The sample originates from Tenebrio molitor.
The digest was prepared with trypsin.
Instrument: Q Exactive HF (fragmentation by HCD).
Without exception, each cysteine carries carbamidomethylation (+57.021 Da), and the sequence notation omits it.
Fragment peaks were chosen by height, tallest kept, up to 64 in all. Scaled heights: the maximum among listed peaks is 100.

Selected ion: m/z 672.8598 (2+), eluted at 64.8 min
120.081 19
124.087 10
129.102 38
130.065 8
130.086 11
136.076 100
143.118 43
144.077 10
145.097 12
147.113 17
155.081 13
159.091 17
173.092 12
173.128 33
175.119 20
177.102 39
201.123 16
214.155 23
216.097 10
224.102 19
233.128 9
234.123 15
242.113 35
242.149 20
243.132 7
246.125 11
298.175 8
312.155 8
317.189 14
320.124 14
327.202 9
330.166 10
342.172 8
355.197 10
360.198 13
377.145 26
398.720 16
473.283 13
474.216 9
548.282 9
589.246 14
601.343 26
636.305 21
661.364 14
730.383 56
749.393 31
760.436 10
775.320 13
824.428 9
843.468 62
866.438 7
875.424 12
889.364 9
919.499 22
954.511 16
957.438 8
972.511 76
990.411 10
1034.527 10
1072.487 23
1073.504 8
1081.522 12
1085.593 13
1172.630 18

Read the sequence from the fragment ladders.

Neutral precursor mass: 1343.705 Da, from m/z 672.8598 at charge 2+.

Series: y; read from: C-terminus; start: water plus a proton (19.018):
y1 175.119: +156.101 = R
y3 360.198: +185.079 = a gap consistent with A + N, or G + Q
y4 473.283: +113.085 = L/I
y5 601.343: +128.060 = Q
y6 730.383: +129.040 = E
y7 843.468: +113.085 = L/I
y8 972.511: +129.043 = E
y9 1085.593: +113.082 = L/I
y10 1172.630: +87.037 = S
Delta mass, final y ion to intact peptide (MH+): 172.08 = a gap consistent with A + T

The steps fix [gap 172.08]SLELEQL[gap 185.079]R, where a mass stands for residues that they leave open. Leu and Ile weigh the same, so both are written L.

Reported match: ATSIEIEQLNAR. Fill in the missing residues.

- AT: calculated 172.085, observed 172.08
- NA: calculated 185.080, observed 185.079
The whole peptide comes to 1343.704 Da, against 1343.705 measured.

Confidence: almost certain, 99%
Peak annotations:
a2 145.097
b2-18 155.081
b2 173.092
y1 175.119
b3-18 242.113
internal-SIE-18 312.155
internal-SIE 330.166
b4-18 355.197
y3 360.198
y4 473.283
y5 601.343
y6 730.383
y7 843.468
y8 972.511
y9 1085.593
y10 1172.630